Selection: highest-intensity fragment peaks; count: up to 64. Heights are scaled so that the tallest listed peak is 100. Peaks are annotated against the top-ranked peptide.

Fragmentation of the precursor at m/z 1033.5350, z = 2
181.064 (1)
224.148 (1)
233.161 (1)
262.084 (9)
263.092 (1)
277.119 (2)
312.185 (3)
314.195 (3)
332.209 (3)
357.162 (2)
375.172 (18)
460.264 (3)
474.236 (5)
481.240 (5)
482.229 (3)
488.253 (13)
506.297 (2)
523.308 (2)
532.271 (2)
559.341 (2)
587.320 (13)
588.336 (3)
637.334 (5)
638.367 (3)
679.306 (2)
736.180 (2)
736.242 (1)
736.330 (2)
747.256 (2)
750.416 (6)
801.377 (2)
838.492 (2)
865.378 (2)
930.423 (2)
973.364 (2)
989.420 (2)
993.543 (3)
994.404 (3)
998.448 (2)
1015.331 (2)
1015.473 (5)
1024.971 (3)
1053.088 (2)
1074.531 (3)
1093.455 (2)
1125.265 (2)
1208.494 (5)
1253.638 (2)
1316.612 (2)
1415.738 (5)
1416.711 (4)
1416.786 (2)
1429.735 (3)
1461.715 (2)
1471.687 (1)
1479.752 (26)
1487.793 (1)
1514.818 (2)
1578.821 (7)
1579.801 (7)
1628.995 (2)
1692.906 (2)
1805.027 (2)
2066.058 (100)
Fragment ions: precursor (2066.058); y14 (1479.752); b3 (375.172); b5 (587.320); b4 (488.253); b2 (262.084); y15 (1578.821); y7 (750.416); y6 (637.334); y4 (481.240); b13 (1429.735); y10 (993.543); y14-H2O (1461.715); y15-CH4SO (1514.818); b3-H2O (357.162); y12 (1253.638)
Match: NM[Oxidation]IIVPEM[Oxidation]IGSVIGVYNGK (confidence 99%)
PTMs: oxidation on M2 and oxidation on M8
Elemental formula: C91H152N22O28S2
Calculated mass: 2065.0588 Da
Precursor error: -1.6 ppm
Bond coverage: 9 of 18
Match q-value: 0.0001

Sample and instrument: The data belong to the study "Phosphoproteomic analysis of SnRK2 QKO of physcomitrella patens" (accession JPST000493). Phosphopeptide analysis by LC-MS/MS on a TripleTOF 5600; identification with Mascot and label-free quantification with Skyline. Experimental condition: organism: Physcomitrella patens. Digest: trypsin. Instrument | TripleTOF 5600.